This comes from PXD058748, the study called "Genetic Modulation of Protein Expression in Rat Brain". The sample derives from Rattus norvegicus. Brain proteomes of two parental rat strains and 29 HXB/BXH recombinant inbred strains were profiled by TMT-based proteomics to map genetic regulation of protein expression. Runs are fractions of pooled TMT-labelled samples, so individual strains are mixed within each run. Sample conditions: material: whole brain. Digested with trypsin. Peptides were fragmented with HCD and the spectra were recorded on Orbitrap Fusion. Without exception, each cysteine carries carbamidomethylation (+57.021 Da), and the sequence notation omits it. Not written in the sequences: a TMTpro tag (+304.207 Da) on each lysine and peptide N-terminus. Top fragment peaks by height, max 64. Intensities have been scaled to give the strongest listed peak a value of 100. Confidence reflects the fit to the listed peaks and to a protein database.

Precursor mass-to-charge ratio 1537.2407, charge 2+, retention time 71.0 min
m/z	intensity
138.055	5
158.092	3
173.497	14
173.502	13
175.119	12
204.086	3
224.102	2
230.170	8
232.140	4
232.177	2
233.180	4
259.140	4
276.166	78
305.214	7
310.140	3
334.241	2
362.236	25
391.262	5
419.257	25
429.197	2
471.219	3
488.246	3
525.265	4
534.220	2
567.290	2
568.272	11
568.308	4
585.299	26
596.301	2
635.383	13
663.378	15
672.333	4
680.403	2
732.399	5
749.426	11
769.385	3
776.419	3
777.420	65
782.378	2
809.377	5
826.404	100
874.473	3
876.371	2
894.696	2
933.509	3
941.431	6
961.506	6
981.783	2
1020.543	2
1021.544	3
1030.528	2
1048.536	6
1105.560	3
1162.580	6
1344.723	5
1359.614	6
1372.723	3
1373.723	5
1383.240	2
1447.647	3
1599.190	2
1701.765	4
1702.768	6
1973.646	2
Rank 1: GGPFNPSSGGPLPASSPSSFDGPSPPDTR (confidence 0.99)
Modifications: only the fixed ones
Molecular formula: C128[13C]7H202N34[15N]2O46
Mass error: -2.6 ppm
Backbone bonds with an ion: 19 of 28
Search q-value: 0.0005
Protein: SH3 and multiple ankyrin repeat domains protein 1 (Shank1, Q9WV48)
Residues: 959-987
Protein's organism: Rattus norvegicus
Observed mass: 3072.467 Da
Annotation:
826.404 y8
276.166 y2
777.420 b5
585.299 y5
419.257 b2
362.236 b1
663.378 b4
635.383 a4
175.119 y1
749.426 a5
568.272 y5-NH3
305.214 intact tag
1162.580 b10
1359.614 y13
1702.768 y17 13C
941.431 y9
961.506 b7
1048.536 b8
809.377 y8-NH3
1373.723 b12 13C
1344.723 a12
391.262 a2
259.140 y2-NH3
1701.765 y17
672.333 y6
874.473 b6
933.509 a7
1372.723 b12
310.140 PPD internal
488.246 y4
158.092 y1-NH3
1105.560 b9
769.385 y7
471.219 y4-NH3
534.220 PSSFD internal
1030.528 b8-H2O
567.290 y5-H2O
334.241 a1
1020.543 a8